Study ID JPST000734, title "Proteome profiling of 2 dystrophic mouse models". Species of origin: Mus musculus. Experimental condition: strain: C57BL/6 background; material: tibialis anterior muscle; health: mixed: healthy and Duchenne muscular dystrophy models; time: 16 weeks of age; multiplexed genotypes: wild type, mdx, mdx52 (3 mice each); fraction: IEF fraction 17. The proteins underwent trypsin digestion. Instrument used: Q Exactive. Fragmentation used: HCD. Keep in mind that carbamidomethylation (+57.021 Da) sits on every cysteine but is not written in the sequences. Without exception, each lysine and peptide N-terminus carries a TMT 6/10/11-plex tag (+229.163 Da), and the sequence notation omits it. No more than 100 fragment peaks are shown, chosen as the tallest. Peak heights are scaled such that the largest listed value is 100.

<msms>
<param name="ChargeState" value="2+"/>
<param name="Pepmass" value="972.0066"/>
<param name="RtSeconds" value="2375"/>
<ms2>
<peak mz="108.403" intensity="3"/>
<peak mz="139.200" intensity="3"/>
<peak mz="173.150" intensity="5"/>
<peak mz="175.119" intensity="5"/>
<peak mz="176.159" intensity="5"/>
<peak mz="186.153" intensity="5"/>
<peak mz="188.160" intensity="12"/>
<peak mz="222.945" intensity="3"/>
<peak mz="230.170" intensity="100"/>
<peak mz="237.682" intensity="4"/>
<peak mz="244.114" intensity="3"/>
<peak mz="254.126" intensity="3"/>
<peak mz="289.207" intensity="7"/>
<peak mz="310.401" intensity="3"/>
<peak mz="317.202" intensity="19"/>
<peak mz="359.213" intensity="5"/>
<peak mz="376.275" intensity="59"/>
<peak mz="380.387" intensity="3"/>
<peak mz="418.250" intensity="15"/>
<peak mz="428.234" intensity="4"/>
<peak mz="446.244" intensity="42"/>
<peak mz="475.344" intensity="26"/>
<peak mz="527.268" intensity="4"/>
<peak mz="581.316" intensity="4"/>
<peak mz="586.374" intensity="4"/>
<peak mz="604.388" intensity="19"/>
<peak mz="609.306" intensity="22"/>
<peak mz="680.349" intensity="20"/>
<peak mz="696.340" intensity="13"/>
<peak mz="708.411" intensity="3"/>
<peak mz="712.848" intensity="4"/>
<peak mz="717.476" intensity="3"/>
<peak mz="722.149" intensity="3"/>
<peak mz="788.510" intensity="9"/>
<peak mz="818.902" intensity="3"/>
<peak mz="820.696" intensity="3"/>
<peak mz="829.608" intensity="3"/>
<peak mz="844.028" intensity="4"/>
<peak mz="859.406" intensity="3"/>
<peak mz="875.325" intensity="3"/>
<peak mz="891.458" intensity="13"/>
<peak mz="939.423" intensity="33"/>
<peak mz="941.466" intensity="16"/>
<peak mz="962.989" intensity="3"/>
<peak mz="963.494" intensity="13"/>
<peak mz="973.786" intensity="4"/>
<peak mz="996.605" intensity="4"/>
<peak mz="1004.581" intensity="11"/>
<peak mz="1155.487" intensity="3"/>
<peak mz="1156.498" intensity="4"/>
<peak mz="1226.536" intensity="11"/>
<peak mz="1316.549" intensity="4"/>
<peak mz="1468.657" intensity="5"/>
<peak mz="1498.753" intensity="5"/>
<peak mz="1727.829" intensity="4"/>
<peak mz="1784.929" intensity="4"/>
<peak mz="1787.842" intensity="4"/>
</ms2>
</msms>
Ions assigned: 230.17 = whole tag, 376.28 = y1, 446.24 = b2, 939.42 = b6, 475.34 = y2, 609.31 = b3, 604.39 = y3, 317.20 = b1, 418.25 = a2, 696.34 = b4, 963.49 = prec-NH3++, 1004.58 = y7, 1226.54 = b9, 788.51 = y5, 289.21 = a1, 1468.66 = b11, 581.32 = a3, 586.37 = y3-H2O, 1156.50 = b8 13C, 428.23 = b2-H2O, 717.48 = y4, 1155.49 = b8, 962.99 = prec-H2O++
Potential peptides:
* SEYSQDSEAIEVK (99%)
PTMs: only the fixed ones
Elemental formula: C78[13C]8H137N17[15N]2O31
Calculated mass: 1941.9937 Da
Error: +2.5 ppm
Explained intensity: 71%
Bonds covered: 10 of 12
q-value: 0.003